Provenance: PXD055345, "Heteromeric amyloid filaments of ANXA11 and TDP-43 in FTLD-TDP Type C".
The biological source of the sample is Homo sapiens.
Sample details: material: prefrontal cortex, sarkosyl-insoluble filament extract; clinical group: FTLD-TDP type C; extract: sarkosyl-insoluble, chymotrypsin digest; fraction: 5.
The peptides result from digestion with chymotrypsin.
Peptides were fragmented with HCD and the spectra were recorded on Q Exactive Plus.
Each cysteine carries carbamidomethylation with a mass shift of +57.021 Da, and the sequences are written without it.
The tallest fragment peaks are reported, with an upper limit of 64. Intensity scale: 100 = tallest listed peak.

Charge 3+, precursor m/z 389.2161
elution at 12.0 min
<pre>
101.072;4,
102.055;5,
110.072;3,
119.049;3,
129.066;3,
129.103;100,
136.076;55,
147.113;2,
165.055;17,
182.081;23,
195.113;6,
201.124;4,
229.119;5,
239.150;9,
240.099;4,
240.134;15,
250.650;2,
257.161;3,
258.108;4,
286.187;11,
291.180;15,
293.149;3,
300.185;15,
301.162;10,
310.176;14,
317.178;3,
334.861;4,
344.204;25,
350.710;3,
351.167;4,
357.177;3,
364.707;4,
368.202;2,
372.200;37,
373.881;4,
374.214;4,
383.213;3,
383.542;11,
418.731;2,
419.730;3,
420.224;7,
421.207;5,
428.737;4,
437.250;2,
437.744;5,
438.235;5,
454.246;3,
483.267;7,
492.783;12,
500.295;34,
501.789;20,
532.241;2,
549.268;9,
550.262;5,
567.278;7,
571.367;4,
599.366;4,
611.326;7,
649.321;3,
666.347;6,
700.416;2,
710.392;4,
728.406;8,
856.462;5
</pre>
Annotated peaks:
- 101.072: immonium Q
- 102.055: immonium E
- 129.066: int GA
- 136.076: immonium Y
- 182.081: y1
- 201.124: int VE-CO
- 229.119: int VE
- 240.099: int EQ-H2O
- 250.650: b5++
- 257.161: int QK
- 258.108: int EQ
- 291.180: b6-H2O++
- 293.149: y2-NH3
- 300.185: b6++
- 301.162: b3
- 310.176: y2
- 344.204: a4
- 357.177: int VEQ
- 364.707: b7++
- 372.200: b4
- 383.213: precursor-H2O+++
- 383.542: precursor-NH3+++
- 419.730: b8-H2O++
- 420.224: b8-NH3++
- 421.207: y3-NH3
- 428.737: b8++
- 438.235: y3
- 483.267: b5-NH3
- 492.783: b9++
- 500.295: b5
- 549.268: y4-H2O
- 567.278: y4
- 571.367: a6
- 599.366: b6
- 649.321: y5-NH3
- 666.347: y5
- 700.416: a7
- 710.392: b7-H2O
- 728.406: b7
- 856.462: b8
Candidate: RSGAKVEQKY [99%]
Mods: none
Monoisotopic mass: 1164.6251 Da
Error: +1.2 ppm
Share of listed intensity explained: 61%
Bond coverage: 7 of 9
Organism: Homo sapiens
Order taken from the database: R1-G3